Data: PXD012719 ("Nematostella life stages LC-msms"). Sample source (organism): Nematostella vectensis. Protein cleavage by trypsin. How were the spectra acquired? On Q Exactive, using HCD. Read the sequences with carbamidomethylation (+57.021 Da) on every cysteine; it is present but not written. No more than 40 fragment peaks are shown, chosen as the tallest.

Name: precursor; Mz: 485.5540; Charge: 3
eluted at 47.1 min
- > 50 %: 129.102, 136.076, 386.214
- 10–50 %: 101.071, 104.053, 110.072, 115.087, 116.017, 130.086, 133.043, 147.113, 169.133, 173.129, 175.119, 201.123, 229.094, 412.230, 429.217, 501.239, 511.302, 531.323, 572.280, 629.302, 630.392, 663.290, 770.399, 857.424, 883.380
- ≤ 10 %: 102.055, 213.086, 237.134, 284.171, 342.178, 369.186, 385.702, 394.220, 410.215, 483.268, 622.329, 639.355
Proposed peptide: KPYGGCYGADPNR - 0.99
Modifications: only the fixed ones
Mass error: -0.5 ppm
Bonds covered: 6 of 12
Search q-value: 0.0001
Source protein: Peptidase M14 domain-containing protein (NEMVEDRAFT_v1g234428, A7RT36)
Location: 109-121
Protein's organism: Nematostella vectensis
Residues whose order the peaks leave open: K1-C6, P11-N12
Explained peaks: y1 (175.119), y3 (386.214), y4 (501.239), y5 (572.280), y6 (629.302), b6 (663.290), b8 (883.380), y3-NH3 (369.186), b4-NH3 (429.217), imm. C(cam) (133.043), imm. Y (136.076)